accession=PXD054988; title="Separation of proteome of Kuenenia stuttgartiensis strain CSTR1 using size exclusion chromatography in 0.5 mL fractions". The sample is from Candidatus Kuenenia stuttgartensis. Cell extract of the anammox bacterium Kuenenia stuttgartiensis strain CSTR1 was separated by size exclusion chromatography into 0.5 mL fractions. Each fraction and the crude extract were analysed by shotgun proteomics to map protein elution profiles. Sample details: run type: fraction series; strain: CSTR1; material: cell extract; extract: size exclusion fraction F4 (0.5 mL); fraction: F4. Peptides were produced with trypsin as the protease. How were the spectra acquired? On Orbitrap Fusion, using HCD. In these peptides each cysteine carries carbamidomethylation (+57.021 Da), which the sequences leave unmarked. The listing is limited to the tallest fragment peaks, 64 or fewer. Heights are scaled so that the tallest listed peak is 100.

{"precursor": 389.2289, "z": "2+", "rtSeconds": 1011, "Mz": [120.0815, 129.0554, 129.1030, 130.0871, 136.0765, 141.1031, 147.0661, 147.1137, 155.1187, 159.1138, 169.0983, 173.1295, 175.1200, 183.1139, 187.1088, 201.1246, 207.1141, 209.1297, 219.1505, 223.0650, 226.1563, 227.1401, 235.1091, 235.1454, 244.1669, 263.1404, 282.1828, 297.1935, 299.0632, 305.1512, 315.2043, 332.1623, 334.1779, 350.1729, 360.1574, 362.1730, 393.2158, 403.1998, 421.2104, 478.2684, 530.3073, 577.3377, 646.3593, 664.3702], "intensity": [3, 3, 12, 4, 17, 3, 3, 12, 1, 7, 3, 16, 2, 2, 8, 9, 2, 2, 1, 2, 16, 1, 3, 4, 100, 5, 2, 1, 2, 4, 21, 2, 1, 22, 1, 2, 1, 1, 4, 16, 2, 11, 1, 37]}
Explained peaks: 147.1137: y1 +K; 244.1669: y2 +P; 315.2043: y3 +A; 478.2684: y4 +Y; 577.3377: y5 +V; 664.3702: y6 +S; 201.1246: b2 +IS; 129.1030: y1-H2O; 130.0871: y1-NH3; 226.1563: y2-H2O; 227.1401: y2-NH3; 297.1935: y3-H2O; 646.3593: y6-H2O; 183.1139: b2-H2O; 282.1828: b3-H2O; 173.1295: a2; 141.1031: int. AP-CO; 159.1138: int. SV-CO; 169.0983: int. AP; 187.1088: int. SV; 207.1141: int. YA-CO; 235.1091: int. YA; 235.1454: int. VY-CO; 263.1404: int. VY; 332.1623: int. YAP; 334.1779: int. VYA; 350.1729: int. SVY; 421.2104: int. SVYA; 136.0765: Y immonium
Top candidate: ISVYAPK
Probability correct: 99%
Molecular formula: C37H60N8O10; Theoretical neutral mass: 776.4432 Da; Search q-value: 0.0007; Source protein: Polyribonucleotide nucleotidyltransferase (pnp, A0A2C9CGM3); Location: 549-555; Organism: Kuenenia stuttgartiensis; Measured neutral mass: 776.443 Da